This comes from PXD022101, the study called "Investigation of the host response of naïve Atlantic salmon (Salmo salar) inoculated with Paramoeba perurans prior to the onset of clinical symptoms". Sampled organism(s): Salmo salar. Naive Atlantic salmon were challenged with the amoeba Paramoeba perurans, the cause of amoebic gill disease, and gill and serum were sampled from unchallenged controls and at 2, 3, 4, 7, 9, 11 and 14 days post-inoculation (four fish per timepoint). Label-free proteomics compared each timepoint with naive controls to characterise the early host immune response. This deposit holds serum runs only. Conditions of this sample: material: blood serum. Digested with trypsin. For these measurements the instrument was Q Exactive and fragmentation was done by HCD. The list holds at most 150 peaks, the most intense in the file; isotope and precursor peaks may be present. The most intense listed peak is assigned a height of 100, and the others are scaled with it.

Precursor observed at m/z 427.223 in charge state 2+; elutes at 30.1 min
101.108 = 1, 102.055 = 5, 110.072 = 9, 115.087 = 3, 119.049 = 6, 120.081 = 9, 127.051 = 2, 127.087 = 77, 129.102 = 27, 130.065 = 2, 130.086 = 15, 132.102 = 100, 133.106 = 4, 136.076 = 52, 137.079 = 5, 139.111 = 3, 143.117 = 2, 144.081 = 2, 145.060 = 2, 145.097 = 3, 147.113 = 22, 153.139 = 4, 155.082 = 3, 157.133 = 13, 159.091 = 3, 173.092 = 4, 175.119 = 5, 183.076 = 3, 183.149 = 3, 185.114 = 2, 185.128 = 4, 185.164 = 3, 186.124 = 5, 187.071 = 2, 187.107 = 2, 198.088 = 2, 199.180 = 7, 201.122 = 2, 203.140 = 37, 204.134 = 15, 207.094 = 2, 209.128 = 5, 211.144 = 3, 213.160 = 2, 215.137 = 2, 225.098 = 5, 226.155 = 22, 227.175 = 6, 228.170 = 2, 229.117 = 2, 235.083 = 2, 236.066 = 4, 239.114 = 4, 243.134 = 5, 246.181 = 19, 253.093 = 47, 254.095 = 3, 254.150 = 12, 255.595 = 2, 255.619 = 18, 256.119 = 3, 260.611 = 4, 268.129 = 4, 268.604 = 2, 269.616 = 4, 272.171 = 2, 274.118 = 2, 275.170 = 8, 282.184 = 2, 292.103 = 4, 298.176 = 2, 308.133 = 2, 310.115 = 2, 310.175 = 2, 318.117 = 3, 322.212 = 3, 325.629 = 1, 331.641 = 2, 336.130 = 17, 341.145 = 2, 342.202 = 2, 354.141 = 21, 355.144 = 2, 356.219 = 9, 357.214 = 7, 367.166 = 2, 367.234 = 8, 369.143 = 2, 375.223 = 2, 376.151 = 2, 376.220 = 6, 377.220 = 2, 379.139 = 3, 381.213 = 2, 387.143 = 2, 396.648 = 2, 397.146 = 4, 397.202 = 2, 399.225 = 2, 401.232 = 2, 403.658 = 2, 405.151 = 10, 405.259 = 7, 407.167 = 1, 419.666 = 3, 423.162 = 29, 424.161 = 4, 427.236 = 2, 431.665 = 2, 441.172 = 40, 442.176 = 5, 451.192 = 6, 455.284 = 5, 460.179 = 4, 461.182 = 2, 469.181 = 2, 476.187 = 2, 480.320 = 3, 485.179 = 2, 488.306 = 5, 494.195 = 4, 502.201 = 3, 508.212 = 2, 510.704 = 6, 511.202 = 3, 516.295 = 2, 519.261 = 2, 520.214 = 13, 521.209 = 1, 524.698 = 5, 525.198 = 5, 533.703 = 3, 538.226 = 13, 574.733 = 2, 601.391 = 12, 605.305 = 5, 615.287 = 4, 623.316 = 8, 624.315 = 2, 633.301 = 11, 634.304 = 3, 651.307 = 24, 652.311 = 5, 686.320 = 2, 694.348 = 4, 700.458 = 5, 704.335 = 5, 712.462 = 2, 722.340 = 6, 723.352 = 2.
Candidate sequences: {"DHTSPLAI": 0.50, "DHTSPLAL": 0.50}
Leucine and isoleucine cannot be told apart here.
Neutral mass: 852.431 Da
Identified fragments (top candidate):
- 132.102: y1+
- 203.140: y2+
- 253.093: b2+
- 354.141: b3+
- 441.172: b4+
- 538.226: b5+
- 269.616: b5++
- 651.307: b6+
- 722.340: b7+
- 185.128: y2-H2O+
- 235.083: b2-H2O+
- 336.130: b3-H2O+
- 423.162: b4-H2O+
- 520.214: b5-H2O+
- 260.611: b5-H2O++
- 633.301: b6-H2O+
- 704.335: b7-H2O+
- 225.098: a2+
- 623.316: a6+
- 694.348: a7+
- 298.176: int SPL
- 399.225: int TSPL
- 110.072: imm. H
- 133.106: y1+ iso1
- 254.095: b2+ iso1
- 355.144: b3+ iso1
- 424.161: b4-H2O+ iso1
- 442.176: b4+ iso1
- 624.315: a6+ iso1
- 634.304: b6-H2O+ iso1
- 652.311: b6+ iso1